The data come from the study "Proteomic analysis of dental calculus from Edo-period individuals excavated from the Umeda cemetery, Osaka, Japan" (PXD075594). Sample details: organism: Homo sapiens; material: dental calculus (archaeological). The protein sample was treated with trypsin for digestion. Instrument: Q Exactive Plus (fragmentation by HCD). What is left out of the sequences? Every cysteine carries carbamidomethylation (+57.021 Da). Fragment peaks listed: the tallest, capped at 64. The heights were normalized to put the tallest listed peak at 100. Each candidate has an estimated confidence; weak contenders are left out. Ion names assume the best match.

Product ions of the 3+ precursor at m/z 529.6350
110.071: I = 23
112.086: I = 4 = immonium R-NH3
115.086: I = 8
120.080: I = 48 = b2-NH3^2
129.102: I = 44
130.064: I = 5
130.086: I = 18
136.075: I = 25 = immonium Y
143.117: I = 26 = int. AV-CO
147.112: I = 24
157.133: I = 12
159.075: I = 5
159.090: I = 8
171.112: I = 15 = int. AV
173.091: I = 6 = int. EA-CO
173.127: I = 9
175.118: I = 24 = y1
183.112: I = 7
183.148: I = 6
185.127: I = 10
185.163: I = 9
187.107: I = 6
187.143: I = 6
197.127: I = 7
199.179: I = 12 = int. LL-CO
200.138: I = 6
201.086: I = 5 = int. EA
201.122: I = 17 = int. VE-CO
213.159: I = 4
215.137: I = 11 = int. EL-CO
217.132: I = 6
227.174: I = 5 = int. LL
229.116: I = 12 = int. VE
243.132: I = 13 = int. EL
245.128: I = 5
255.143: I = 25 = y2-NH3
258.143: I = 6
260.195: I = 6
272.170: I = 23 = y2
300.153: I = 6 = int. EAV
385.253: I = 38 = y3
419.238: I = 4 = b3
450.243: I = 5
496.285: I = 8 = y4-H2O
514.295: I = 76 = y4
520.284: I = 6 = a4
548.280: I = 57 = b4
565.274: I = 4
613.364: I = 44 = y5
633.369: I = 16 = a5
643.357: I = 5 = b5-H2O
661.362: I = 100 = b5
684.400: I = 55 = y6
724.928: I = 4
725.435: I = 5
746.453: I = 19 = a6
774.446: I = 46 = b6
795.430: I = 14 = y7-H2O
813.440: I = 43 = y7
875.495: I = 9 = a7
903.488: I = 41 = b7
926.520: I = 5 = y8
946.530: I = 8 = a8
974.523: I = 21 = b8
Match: RVYELLEAVELPR
ID confidence: 0.99
Close rivals: -
Calculated monoisotopic mass: 1585.8828 Da
Neutral mass: 1585.883 Da
Residues the ladder does not order: R1-Y3